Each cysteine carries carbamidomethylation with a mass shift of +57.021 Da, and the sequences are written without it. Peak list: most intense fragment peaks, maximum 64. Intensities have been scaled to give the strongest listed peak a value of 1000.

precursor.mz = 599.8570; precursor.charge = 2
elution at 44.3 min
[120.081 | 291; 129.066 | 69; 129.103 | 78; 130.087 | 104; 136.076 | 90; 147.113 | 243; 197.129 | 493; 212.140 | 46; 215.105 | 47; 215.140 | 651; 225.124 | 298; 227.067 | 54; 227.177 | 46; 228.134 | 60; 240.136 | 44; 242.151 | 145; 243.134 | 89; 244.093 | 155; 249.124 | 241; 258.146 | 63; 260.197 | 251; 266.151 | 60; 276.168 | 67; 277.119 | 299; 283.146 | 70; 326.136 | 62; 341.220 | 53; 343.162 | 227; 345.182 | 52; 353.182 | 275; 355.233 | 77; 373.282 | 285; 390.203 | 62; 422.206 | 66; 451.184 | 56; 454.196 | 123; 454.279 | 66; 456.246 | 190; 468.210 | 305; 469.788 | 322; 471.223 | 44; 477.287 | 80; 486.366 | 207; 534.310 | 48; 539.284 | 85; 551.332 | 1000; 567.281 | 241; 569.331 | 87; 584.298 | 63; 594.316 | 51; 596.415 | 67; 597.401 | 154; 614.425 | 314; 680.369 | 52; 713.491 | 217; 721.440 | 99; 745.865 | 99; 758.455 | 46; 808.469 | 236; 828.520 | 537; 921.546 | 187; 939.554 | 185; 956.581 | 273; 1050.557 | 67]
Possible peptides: {"Q[Deamidated]LQDVQILLK": "almost certain"}
Modified residues: deamidation on Q1
Formula: C54H95N13O17
Theoretical neutral mass: 1197.6969 Da
Cleavages seen: 8 of 9
Source protein: UBX domain-containing protein 2B (UBXN2B, Q14CS0)
Protein positions: 138-147
Protein's organism: Homo sapiens
Precursor neutral mass: 1197.699 Da
Order taken from the database: Q1-L2
Peak assignments: y1-H2O = 129.103, y1-NH3 = 130.087, y1 = 147.113, internal DV = 215.105, a2 = 215.140, b2-H2O = 225.124, internal IL = 227.177, internal VQ = 228.134, internal LQ = 242.151, b2 = 243.134, internal QD = 244.093, y2 = 260.197, internal VQI = 341.220, internal QDV = 343.162, b3-H2O = 353.182, internal QIL = 355.233, y3 = 373.282, internal LQDV = 456.246, b4-H2O = 468.210, y8-H2O^2 = 469.788, internal QDVQ = 471.223, y4 = 486.366, b5-H2O = 567.281, y5-NH3 = 597.401, y5 = 614.425, y6 = 713.491, y7 = 828.520, y8-NH3 = 939.554, y8 = 956.581

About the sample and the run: Species of origin: Homo sapiens. Fragmentation type: HCD.